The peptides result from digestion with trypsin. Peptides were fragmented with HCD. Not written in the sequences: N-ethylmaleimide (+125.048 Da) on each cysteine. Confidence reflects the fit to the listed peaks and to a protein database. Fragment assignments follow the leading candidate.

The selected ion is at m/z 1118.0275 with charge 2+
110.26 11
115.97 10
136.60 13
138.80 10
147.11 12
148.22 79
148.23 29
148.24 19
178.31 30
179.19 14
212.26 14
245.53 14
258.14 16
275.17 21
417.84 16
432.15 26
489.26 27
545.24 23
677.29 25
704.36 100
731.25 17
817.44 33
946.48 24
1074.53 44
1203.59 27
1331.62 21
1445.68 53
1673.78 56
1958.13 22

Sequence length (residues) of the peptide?
20 residues in total.

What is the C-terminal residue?
K = lysine.

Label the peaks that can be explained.
147.11,y1
275.17,y2
489.26,y4
704.36,y6
817.44,y7
946.48,y8
1074.53,y9
1203.59,y10
1331.62,y11
1445.68,y12
1673.78,y14
677.29,b7
258.14,y2-NH3
432.15,b5-NH3
545.24,b6-NH3

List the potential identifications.
GYGGNIDLNQEQELSQDVQK (99%)